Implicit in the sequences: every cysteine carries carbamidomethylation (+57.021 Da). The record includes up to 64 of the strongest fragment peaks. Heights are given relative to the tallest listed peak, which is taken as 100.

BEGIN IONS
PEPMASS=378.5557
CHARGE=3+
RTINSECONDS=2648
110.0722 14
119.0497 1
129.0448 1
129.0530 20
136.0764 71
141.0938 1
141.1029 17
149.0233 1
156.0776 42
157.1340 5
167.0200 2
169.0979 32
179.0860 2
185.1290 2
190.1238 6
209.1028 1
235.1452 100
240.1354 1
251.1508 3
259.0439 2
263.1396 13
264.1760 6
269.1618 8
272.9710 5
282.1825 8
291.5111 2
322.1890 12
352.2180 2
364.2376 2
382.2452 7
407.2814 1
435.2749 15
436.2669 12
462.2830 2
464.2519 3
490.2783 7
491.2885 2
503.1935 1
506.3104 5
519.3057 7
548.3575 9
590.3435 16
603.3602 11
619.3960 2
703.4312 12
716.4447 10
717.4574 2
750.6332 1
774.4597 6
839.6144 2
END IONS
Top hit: YVPAIAHLIH (0.99)
Mods: none
Molecular formula: C55H84N14O12
Calculated monoisotopic mass: 1132.6393 Da
Mass error: +5.2 ppm
From protein: Probable serine carboxypeptidase CPVL (CPVL, Q9H3G5)
Location: 209-218
Protein's organism: Homo sapiens
Annotation:
y1: 156.0776
y2: 269.1618
y3: 382.2452
y4: 519.3057
y5: 590.3435
y6: 703.4312
y6^2: 352.2180
y7: 774.4597
y8^2: 436.2669
b2: 263.1396
y2-H2O: 251.1508
y3-H2O: 364.2376
a2: 235.1452
internal-PA-CO: 141.1029
internal-AI-CO: 157.1340
internal-PA: 169.0979
internal-AI: 185.1290
internal-AH: 209.1028
internal-PAI: 282.1825
internal-IAH: 322.1890
internal-IAHL: 435.2749
internal-PAIAH: 490.2783
internal-PAIAHL: 603.3602
imm. H: 110.0722
imm. Y: 136.0764

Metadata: Species of origin: Homo sapiens. Fragmentation = HCD.